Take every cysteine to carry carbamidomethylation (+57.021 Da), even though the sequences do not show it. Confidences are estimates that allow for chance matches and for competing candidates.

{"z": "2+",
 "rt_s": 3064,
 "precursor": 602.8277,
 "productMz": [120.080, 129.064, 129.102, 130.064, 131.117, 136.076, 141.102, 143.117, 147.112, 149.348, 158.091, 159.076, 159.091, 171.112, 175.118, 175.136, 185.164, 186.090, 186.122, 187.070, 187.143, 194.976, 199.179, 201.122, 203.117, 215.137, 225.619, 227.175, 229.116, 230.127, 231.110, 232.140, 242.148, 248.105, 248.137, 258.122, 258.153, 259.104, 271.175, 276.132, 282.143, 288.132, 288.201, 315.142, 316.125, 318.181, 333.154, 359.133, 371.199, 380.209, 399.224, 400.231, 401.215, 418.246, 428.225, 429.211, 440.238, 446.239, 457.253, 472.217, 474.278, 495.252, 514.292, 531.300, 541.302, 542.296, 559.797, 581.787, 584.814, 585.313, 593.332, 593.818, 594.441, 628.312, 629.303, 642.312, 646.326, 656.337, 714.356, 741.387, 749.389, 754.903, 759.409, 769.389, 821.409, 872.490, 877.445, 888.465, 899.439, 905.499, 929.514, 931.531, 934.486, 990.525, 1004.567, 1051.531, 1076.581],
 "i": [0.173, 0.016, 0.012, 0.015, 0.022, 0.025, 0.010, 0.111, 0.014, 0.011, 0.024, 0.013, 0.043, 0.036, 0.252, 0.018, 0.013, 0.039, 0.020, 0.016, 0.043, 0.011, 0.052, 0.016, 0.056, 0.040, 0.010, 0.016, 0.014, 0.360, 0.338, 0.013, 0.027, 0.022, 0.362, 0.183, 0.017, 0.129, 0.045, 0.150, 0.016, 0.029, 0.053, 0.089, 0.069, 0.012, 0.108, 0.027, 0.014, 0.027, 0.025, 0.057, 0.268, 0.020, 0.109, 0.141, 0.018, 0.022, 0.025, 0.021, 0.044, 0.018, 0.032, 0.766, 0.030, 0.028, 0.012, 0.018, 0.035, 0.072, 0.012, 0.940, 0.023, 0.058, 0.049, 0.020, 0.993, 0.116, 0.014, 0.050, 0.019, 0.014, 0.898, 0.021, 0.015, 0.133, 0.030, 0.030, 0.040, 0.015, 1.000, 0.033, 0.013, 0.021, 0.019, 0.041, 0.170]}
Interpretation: QFGLIDGWLR [secure]
Chemical formula: C57H85N15O14; Precursor neutral mass: 1203.641 Da; Residues whose order the peaks leave open: none
Ions assigned: {"120.080": "Imm-F", "143.117": "int. GL-CO", "158.091": "y1-NH3", "159.091": "Imm-W", "171.112": "int. GL", "175.118": "y1", "199.179": "int. LI-CO", "201.122": "int. ID-CO", "227.175": "int. LI", "229.116": "int. ID", "248.137": "a2", "258.122": "b2-H2O", "259.104": "b2-NH3", "271.175": "y2-NH3", "276.132": "b2", "288.201": "y2", "315.142": "b3-H2O", "316.125": "b3-NH3", "318.181": "int. FGL", "333.154": "b3", "359.133": "int. DGW", "371.199": "y6-H2O²⁺", "380.209": "y6²⁺", "399.224": "int. GLID", "428.225": "b4-H2O", "429.211": "b4-NH3", "446.239": "b4", "457.253": "y3-NH3", "472.217": "int. IDGW", "474.278": "y3", "531.300": "y4", "542.296": "b5-NH3", "593.818": "parent-H2O²⁺", "628.312": "y5-H2O", "629.303": "y5-NH3", "646.326": "y5", "656.337": "b6-H2O", "759.409": "y6", "872.490": "y7", "899.439": "b8-H2O", "929.514": "y8", "1076.581": "y9"}

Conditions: Proteins were proteolysed with trypsin. Measured on Orbitrap Exploris 480 (HCD).